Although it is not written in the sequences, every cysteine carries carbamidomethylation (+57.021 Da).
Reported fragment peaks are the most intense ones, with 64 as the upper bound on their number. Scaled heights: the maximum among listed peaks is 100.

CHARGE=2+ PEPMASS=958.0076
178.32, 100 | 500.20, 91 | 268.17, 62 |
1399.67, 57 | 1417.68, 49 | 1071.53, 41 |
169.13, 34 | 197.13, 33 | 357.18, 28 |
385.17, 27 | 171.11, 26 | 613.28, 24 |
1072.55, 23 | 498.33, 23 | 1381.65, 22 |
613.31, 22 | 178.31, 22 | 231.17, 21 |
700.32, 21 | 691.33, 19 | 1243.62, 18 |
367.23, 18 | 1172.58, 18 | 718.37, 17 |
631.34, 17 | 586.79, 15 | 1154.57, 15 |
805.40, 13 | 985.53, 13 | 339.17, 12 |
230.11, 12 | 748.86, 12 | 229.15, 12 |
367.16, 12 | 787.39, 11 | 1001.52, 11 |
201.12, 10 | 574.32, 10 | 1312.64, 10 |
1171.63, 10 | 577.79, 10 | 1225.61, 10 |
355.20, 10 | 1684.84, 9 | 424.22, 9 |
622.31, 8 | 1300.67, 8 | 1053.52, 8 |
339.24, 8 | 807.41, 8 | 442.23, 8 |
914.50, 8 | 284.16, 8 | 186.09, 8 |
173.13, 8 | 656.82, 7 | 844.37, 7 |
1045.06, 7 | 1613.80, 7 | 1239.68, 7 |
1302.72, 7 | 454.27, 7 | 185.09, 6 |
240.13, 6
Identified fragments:
- y2, 231.17
- y5, 498.33
- y14, 1302.72
- b4, 385.17
- b5, 500.20
- b6, 613.28
- b7, 700.32
- b9, 844.37
- b11, 1071.53
- b12, 1172.58
- b12^2, 586.79
- b13, 1243.62
- b13^2, 622.31
- b15, 1417.68
- b17, 1613.80
- b17^2, 807.41
- b18, 1684.84
- b4-18, 367.16
- b11-18, 1053.52
- b12-18, 1154.57
- b12-18^2, 577.79
- b13-18, 1225.61
- b13-18^2, 613.31
- b14-18, 1312.64
- b14-18^2, 656.82
- b15-18, 1399.67
- b16-18^2, 748.86
- a4, 357.18
- int. PV-28, 169.13
- int. VA, 171.11
- int. LS-28, 173.13
- int. SP, 185.09
- int. PV, 197.13
- int. LS, 201.12
- int. PVA, 268.17
- int. SPV, 284.16
- int. SPVA, 355.20
- int. PVAV, 367.23
Possible sequences:
- [Gln->pyro-Glu]-QSSVDLSGSKVTASSPVAVL (almost certain, 99%)
Mods: cyclisation to pyroglutamate on the N-terminus; Calculated monoisotopic mass: 1913.9946 Da; Precursor mass error: +3.2 ppm; Matched intensity: 67%; Backbone bonds with an ion: 11 of 19; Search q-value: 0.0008; From protein: IgGFc-binding protein (FCGBP, Q9Y6R7); Position in protein: 204-223; Taxon: Homo sapiens; Precursor neutral mass: 1914.001 Da

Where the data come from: organism=Homo sapiens. The study asks whether a non-polymerizing form of uromodulin that keeps the external hydrophobic patch (THP+EHP) exists in urine and serum. Uromodulin was immunoprecipitated from human urine (after removing polymerizing THP) or from serum and digested with trypsin or chymotrypsin to map its C terminus by LC-MS/MS with different fragmentation modes. Sample details: method: Orbitrap Fusion Lumos, chymotrypsin digest, EThcD. Enzyme used for proteolysis: chymotrypsin. Fragmentation used: HCD.